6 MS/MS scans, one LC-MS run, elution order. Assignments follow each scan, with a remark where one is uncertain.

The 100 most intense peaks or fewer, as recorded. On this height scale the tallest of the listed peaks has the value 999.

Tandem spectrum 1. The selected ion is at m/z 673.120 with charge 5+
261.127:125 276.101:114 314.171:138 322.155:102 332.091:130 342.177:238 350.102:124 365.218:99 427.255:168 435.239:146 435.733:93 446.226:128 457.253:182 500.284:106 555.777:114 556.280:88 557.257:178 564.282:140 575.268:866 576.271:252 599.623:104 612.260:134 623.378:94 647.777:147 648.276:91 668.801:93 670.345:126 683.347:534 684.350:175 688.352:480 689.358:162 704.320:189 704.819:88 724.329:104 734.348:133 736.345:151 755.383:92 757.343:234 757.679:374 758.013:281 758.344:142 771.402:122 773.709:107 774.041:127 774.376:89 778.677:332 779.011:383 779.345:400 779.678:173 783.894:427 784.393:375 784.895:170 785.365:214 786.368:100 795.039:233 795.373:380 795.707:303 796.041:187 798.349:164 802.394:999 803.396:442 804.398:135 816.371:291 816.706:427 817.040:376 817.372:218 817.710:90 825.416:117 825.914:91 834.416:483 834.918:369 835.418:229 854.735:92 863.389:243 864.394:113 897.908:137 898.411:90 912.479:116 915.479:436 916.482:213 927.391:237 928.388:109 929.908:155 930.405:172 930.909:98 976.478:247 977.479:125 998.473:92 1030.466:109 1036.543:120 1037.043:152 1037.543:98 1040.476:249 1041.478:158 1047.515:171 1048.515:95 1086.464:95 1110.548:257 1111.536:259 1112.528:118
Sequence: KSTEEINILM[Oxidation]QSIHEESQHAIESM[Dioxidation]EIMR
How sure: 0.25
Other contenders: KSTEEINILM[Oxidation]QSIHEESQHAIESMEIM[Dioxidation]R 0.15
Neutral mass: 3360.564 Da
Ions assigned under the best match: 314.171 = int. AIE | 446.226 = b4 | 557.257 = b5-H2O | 575.268 = b5 | 576.271 = b5 M+1 | 670.345 = b6-H2O | 688.352 = b6 | 689.358 = b6 M+1 | 778.677 = y19 3+ | 779.011 = y19 3+ M+1 | 779.345 = y19 3+ M+2 | 779.678 = y19 3+ M+3 | 785.365 = b7-NH3 | 786.368 = b7-NH3 M+1 | 798.349 = y6 | 802.394 = b7 | 803.396 = b7 M+1 | 804.398 = b7 M+2 | 816.371 = y20 3+ | 816.706 = y20 3+ M+1 | 817.040 = y20 3+ M+2 | 817.372 = y20 3+ M+3 | 915.479 = b8 | 916.482 = b8 M+1 | 927.391 = y7 | 928.388 = y7 M+1 | 929.908 = y15 2+ | 930.405 = y15 2+ M+1 | 930.909 = y15 2+ M+2 | 1040.476 = y8 | 1041.478 = y8 M+1

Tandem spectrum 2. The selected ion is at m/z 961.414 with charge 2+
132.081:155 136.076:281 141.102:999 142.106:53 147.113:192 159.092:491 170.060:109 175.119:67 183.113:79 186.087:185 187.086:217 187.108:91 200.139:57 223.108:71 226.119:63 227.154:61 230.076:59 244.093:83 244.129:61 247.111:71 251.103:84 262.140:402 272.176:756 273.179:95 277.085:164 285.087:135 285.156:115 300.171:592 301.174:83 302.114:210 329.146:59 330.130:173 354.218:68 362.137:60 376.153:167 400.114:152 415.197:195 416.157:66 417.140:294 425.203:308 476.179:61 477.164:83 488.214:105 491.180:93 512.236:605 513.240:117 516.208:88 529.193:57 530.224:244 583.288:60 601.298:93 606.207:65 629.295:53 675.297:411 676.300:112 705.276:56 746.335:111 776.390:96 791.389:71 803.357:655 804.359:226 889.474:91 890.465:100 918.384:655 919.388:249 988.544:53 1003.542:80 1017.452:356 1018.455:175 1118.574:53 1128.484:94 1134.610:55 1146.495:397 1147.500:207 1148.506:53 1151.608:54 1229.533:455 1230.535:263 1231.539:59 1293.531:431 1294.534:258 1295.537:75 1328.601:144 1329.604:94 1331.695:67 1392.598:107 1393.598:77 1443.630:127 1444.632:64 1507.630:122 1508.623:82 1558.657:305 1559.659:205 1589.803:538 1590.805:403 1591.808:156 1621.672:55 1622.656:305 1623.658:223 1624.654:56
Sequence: IWDN[Deamidated]VM[Oxidation]EVDGAYSYDK
How sure: 0.99
Elemental formula: C85H120N18O31S
Intensity explained: 73%
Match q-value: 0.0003
Neutral mass: 1920.813 Da
Ions assigned: 136.076 = Y immonium | 147.113 = y1 | 159.092 = W immonium | 223.108 = int. YS-CO | 244.093 = int. DGA | 244.129 = y2-H2O | 247.111 = int. VM[Oxidation] | 251.103 = int. YS | 262.140 = y2 | 272.176 = a2 | 273.179 = a2 M+1 | 277.085 = int. M[Oxidation]E | 300.171 = b2 | 301.174 = b2 M+1 | 302.114 = int. WD | 330.130 = int. DN[Deamidated]V | 362.137 = int. N[Deamidated]VM[Oxidation] | 376.153 = int. VM[Oxidation]E | 415.197 = b3 | 417.140 = int. WDN[Deamidated] | 425.203 = y3 | 477.164 = int. DN[Deamidated]VM[Oxidation] | 491.180 = int. N[Deamidated]VM[Oxidation]E | 512.236 = y4 | 513.240 = y4 M+1 | 516.208 = int. WDN[Deamidated]V | 529.193 = int. YSYD | 530.224 = b4 | 601.298 = a5 | 629.295 = b5 | 675.297 = y5 | 676.300 = y5 M+1 | 746.335 = y6 | 803.357 = y7 | 804.359 = y7 M+1 | 918.384 = y8 | 919.388 = y8 M+1 | 1017.452 = y9 | 1018.455 = y9 M+1 | 1128.484 = y10-H2O | 1146.495 = y10 | 1147.500 = y10 M+1 | 1148.506 = y10 M+2 | 1229.533 = y11-CH4SO | 1230.535 = y11-CH4SO M+1 | 1231.539 = y11-CH4SO M+2 | 1293.531 = y11 | 1294.534 = y11 M+1 | 1295.537 = y11 M+2 | 1328.601 = y12-CH4SO | 1329.604 = y12-CH4SO M+1 | 1392.598 = y12 | 1393.598 = y12 M+1 | 1443.630 = y13-CH4SO | 1444.632 = y13-CH4SO M+1 | 1507.630 = y13 | 1508.623 = y13 M+1 | 1558.657 = y14-CH4SO | 1559.659 = y14-CH4SO M+1 | 1622.656 = y14 | 1623.658 = y14 M+1 | 1624.654 = y14 M+2

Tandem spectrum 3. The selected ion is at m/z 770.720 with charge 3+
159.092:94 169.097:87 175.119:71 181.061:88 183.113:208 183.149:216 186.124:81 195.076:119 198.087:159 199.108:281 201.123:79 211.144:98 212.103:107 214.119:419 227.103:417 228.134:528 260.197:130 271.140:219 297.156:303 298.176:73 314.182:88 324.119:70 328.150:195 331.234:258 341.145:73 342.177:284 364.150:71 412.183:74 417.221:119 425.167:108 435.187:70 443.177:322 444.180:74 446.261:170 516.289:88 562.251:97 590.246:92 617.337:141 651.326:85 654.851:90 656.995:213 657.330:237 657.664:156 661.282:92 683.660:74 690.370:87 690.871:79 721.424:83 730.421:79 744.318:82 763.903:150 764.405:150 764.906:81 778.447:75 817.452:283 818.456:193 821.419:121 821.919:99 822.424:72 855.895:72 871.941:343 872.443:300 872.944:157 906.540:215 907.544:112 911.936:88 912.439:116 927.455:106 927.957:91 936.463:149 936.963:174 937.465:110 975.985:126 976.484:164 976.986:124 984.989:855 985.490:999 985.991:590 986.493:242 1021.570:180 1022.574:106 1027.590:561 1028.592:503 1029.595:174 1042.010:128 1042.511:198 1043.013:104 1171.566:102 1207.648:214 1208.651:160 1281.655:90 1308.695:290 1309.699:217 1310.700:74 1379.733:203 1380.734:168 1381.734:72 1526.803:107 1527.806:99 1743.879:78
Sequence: AGVNPETDFATWDK[Carbamidomethyl]FKDALK
How sure: 0.40
Other contenders: AGVNPETDFATWDKFK[Carbamidomethyl]DALK 0.35
Neutral mass: 2309.138 Da
Ions assigned under the best match: 159.092 = W immonium | 228.134 = b3 | 260.197 = y2 | 271.140 = int. GVN | 314.182 = a4 | 328.150 = int. PET | 331.234 = y3 | 341.145 = int. NPE | 342.177 = b4 | 364.150 = int. TDF | 435.187 = int. TDFA | 443.177 = int. PETD | 444.180 = int. PETD M+1 | 446.261 = y4 | 590.246 = int. PETDF | 654.851 = y10 2+ | 661.282 = int. PETDFA | 690.370 = y11 2+ | 690.871 = y11 2+ M+1 | 721.424 = y6 | 763.903 = y12 2+ | 764.405 = y12 2+ M+1 | 764.906 = y12 2+ M+2 | 821.419 = y13 2+ | 821.919 = y13 2+ M+1 | 822.424 = y13 2+ M+2 | 871.941 = y14 2+ | 872.443 = y14 2+ M+1 | 872.944 = y14 2+ M+2 | 906.540 = y7 | 907.544 = y7 M+1 | 927.455 = y15-H2O 2+ | 927.957 = y15-H2O 2+ M+1 | 936.463 = y15 2+ | 936.963 = y15 2+ M+1 | 937.465 = y15 2+ M+2 | 975.985 = y16-H2O 2+ | 976.484 = y16-H2O 2+ M+1 | 976.986 = y16-H2O 2+ M+2 | 984.989 = y16 2+ | 985.490 = y16 2+ M+1 | 985.991 = y16 2+ M+2 | 986.493 = y16 2+ M+3 | 1021.570 = y8 | 1022.574 = y8 M+1 | 1042.010 = y17 2+ | 1042.511 = y17 2+ M+1 | 1043.013 = y17 2+ M+2 | 1207.648 = y9 | 1208.651 = y9 M+1 | 1308.695 = y10 | 1309.699 = y10 M+1 | 1310.700 = y10 M+2 | 1379.733 = y11 | 1380.734 = y11 M+1 | 1381.734 = y11 M+2 | 1526.803 = y12 | 1527.806 = y12 M+1

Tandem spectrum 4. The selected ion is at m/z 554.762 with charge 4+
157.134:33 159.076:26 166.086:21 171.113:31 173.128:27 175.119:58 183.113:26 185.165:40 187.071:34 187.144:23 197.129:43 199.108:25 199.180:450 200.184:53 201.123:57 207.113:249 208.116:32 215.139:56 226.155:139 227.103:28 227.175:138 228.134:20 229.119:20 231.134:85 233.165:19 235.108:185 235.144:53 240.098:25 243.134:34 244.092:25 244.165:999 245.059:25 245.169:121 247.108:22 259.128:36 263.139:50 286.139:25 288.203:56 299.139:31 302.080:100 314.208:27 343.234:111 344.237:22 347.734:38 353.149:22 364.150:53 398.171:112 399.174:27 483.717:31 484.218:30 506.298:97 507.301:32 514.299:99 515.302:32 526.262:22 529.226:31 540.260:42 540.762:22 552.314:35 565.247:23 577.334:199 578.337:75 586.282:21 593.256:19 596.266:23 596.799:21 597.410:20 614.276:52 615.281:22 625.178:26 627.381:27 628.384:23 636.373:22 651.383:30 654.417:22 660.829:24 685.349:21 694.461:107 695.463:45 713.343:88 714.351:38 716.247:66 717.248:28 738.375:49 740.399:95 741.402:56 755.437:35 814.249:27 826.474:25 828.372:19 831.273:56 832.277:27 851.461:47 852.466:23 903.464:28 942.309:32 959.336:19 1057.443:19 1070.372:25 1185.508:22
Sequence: LISFEVDNDQQYYAYVPK plus an aluminium ion in place of three protons (+23.958 Da), site not determined
How sure: 0.90
Neutral mass: 2215.019 Da
Ions assigned: 173.128 = int. IS-CO | 183.113 = int. IS-H2O | 197.129 = int. VP | 199.180 = a2 | 200.184 = a2 M+1 | 201.123 = int. IS | 207.113 = int. SF-CO | 208.116 = int. SF-CO M+1 | 226.155 = y2-H2O | 227.175 = b2 | 235.108 = int. SF | 235.144 = int. YV-CO | 244.092 = int. DQ | 244.165 = y2 | 245.169 = y2 M+1 | 263.139 = int. YV | 314.208 = b3 | 343.234 = y3 | 344.237 = y3 M+1 | 398.171 = int. YYA | 399.174 = int. YYA M+1 | 506.298 = y4 | 507.301 = y4 M+1 | 577.334 = y5 | 578.337 = y5 M+1 | 586.282 = a5 | 596.266 = b5-H2O | 614.276 = b5 | 615.281 = b5 M+1 | 685.349 = a6 | 713.343 = b6 | 714.351 = b6 M+1 | 740.399 = y6 | 741.402 = y6 M+1 | 828.372 = b7 | 903.464 = y7 | 1057.443 = b9 | 1185.508 = b10

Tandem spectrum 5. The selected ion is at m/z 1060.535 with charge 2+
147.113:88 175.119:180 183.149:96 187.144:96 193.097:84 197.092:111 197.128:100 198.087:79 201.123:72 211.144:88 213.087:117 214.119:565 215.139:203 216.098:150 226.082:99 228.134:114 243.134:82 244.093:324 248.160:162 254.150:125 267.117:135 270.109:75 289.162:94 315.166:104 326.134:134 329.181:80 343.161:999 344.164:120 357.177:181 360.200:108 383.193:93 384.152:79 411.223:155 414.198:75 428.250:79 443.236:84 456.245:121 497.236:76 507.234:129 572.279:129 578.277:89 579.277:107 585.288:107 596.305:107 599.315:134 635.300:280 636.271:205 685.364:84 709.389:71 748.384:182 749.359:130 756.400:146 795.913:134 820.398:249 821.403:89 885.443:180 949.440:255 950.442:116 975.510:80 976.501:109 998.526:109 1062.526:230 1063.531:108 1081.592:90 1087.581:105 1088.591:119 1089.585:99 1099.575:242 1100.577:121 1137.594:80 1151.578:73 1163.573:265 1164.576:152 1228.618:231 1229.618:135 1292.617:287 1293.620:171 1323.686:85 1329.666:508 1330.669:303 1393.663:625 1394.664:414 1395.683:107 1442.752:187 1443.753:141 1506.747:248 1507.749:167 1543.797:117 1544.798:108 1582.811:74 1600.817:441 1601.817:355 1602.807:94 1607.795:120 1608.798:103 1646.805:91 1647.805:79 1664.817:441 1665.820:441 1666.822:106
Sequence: VNQ[Deamidated]IGTLTETLEAIEM[Oxidation]ANR
How sure: 0.95
Elemental formula: C88H150N24O34S
Intensity explained: 77%
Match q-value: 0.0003
Neutral mass: 2119.055 Da
Ions assigned: 175.119 = y1 | 187.144 = int. TL-CO | 197.092 = b2-NH3 | 197.128 = int. TL-H2O | 214.119 = b2 | 215.139 = int. TL | 216.098 = int. NQ[Deamidated]-CO | 243.134 = int. Q[Deamidated]I | 244.093 = int. NQ[Deamidated] | 289.162 = y2 | 315.166 = a3 | 326.134 = b3-NH3 | 343.161 = b3 | 344.164 = b3 M+1 | 357.177 = int. NQ[Deamidated]I | 360.200 = y3 | 414.198 = int. NQ[Deamidated]IG | 428.250 = a4 | 443.236 = y4-CH4SO | 456.245 = b4 | 507.234 = y4 | 572.279 = y5-CH4SO | 596.305 = b6-H2O | 636.271 = y5 | 685.364 = y6-CH4SO | 709.389 = b7-H2O | 749.359 = y6 | 756.400 = y7-CH4SO | 820.398 = y7 | 821.403 = y7 M+1 | 885.443 = y8-CH4SO | 949.440 = y8 | 950.442 = y8 M+1 | 998.526 = y9-CH4SO | 1062.526 = y9 | 1063.531 = y9 M+1 | 1099.575 = y10-CH4SO | 1100.577 = y10-CH4SO M+1 | 1163.573 = y10 | 1164.576 = y10 M+1 | 1228.618 = y11-CH4SO | 1229.618 = y11-CH4SO M+1 | 1292.617 = y11 | 1293.620 = y11 M+1 | 1329.666 = y12-CH4SO | 1330.669 = y12-CH4SO M+1 | 1393.663 = y12 | 1394.664 = y12 M+1 | 1442.752 = y13-CH4SO | 1443.753 = y13-CH4SO M+1 | 1506.747 = y13 | 1507.749 = y13 M+1 | 1543.797 = y14-CH4SO | 1544.798 = y14-CH4SO M+1 | 1600.817 = y15-CH4SO | 1601.817 = y15-CH4SO M+1 | 1602.807 = y15-CH4SO M+2 | 1607.795 = y14 | 1608.798 = y14 M+1 | 1646.805 = y15-H2O | 1647.805 = y15-H2O M+1 | 1664.817 = y15 | 1665.820 = y15 M+1 | 1666.822 = y15 M+2

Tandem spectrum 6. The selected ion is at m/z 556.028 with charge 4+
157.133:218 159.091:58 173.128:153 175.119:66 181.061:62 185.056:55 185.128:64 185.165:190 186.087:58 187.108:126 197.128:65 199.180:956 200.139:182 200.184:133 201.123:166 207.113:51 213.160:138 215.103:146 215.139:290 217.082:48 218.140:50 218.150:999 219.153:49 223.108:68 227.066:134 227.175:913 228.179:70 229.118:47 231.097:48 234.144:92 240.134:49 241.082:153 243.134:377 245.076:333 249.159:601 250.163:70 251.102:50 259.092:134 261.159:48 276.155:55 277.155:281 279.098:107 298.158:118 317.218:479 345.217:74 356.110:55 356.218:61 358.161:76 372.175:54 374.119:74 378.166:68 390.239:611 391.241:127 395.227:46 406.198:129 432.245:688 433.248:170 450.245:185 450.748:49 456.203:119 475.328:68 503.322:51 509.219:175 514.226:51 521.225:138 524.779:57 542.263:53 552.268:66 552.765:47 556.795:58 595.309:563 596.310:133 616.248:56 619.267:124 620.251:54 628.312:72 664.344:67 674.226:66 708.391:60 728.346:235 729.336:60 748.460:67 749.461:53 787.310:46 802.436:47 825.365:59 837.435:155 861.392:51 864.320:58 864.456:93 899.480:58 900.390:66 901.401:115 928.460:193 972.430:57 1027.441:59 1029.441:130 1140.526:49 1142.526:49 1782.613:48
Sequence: LLYLEDEELLEELYDVAK and an aluminium ion in place of three protons (+23.958 Da), position not fixed by the fragments
How sure: 0.90
Neutral mass: 2220.083 Da
Ions assigned: 187.108 = int. DV-CO | 199.180 = a2 | 200.139 = y2-H2O | 200.184 = a2 M+1 | 201.123 = y2-NH3 | 215.103 = int. DV | 215.139 = int. EL-CO | 217.082 = int. DE-CO | 218.150 = y2 | 219.153 = y2 M+1 | 227.066 = int. DE-H2O | 227.175 = b2 | 228.179 = b2 M+1 | 231.097 = int. EE-CO | 241.082 = int. EE-H2O | 243.134 = int. EL | 245.076 = int. DE | 249.159 = int. LY-CO | 250.163 = int. LY-CO M+1 | 251.102 = int. YD-CO | 259.092 = int. EE | 277.155 = int. LY | 279.098 = int. YD | 298.158 = y5 2+ | 317.218 = y3 | 356.110 = int. DEE-H2O | 356.218 = int. ELL | 372.175 = int. EEL | 374.119 = int. DEE | 378.166 = int. YDV | 390.239 = b3 | 391.241 = b3 M+1 | 406.198 = int. ELY | 432.245 = y4 | 433.248 = y4 M+1 | 475.328 = a4 | 503.322 = b4 | 521.225 = int. ELYD | 595.309 = y5 | 596.310 = y5 M+1 | 708.391 = y6 | 837.435 = y7 | 900.390 = b7 | 1029.441 = b8 | 1142.526 = b9

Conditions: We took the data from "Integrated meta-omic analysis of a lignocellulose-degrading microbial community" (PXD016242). A cellulose-degrading, methane-producing microbial consortium (SEM1b) enriched from a biogas reactor was grown on spruce cellulose and sampled over its life cycle at eight time points in triplicate flasks. Metaproteomics, with metatranscriptomics and metabolomics, was used to estimate absolute protein and RNA levels and protein-to-RNA ratios per population over time. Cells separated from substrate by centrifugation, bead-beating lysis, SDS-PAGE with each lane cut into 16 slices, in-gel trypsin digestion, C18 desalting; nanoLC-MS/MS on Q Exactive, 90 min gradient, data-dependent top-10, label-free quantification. The enzyme used for digestion was trypsin. Tandem mass spectra were obtained on Q Exactive by means of HCD fragmentation.